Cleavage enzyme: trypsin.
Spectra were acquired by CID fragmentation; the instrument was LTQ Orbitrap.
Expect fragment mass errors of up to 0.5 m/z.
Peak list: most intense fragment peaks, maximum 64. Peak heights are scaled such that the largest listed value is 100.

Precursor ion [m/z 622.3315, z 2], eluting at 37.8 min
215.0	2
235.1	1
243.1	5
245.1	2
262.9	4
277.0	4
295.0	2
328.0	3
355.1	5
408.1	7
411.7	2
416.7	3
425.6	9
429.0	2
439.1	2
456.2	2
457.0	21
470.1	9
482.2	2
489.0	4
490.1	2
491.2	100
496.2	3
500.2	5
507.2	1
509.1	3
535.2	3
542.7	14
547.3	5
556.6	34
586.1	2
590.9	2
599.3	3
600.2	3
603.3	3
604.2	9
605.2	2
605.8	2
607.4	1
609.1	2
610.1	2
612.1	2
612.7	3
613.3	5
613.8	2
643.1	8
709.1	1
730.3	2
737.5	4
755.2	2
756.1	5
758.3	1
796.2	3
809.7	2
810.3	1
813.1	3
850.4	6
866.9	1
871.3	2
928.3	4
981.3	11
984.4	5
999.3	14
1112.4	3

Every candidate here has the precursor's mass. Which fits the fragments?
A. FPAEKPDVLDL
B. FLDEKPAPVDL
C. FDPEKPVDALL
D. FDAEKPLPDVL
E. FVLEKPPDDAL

C: FDPEKPVDALL. Matching the b and y ions to the spectrum gives 6 for A, 3 for B, 12 for C, 8 for D and 4 for E.

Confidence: 0.99
What each peak is: 491.2 [y9++] | 556.6 [b10++] | 999.3 [b9] | 981.3 [y9 or b9-H2O] | 613.3 [parent-H2O++] | 928.3 [b8] | 262.9 [b2] | 489.0 [b4] | 600.2 [b5-NH3] | 599.3 [b5-H2O] | 796.2 [b7-NH3] | 1112.4 [b10]